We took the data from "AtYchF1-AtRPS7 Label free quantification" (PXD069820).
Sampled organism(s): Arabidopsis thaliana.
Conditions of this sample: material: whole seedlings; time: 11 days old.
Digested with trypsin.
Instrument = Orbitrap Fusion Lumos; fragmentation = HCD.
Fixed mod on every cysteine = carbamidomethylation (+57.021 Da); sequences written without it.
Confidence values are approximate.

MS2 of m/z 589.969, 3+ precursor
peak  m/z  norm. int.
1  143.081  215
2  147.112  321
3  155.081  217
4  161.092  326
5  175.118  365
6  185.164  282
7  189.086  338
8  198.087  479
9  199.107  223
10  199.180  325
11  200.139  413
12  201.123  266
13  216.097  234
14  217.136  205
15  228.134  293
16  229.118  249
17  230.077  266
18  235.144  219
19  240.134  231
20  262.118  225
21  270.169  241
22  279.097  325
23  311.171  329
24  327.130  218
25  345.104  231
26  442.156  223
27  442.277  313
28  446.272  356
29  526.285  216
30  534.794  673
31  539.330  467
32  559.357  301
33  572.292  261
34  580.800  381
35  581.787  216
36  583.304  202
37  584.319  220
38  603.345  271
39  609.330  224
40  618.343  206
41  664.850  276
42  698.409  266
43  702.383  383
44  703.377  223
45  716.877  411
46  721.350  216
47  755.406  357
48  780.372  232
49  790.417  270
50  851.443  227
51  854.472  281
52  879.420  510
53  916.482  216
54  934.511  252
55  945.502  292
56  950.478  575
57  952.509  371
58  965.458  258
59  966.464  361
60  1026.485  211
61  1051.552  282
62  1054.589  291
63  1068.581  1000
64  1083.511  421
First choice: STFSQYTVVHDVSVAK [high]
Modifications: none | Intensity explained: 20% | Cleavages seen: 8 of 15 | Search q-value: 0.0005 | Order taken from the database: S1-T2, S4-Q5, T7-V8, D11-A15
Fragment ions: 147.112: y1; 161.092: a2; 189.086: b2; 200.139: y2-H2O; 201.123: y2-NH3; 609.330: y11 2+; 618.343: y6; 664.850: y12-NH3 2+; 716.877: y13 2+; 755.406: y7; 790.417: y14 2+; 854.472: y8; 1054.589: y10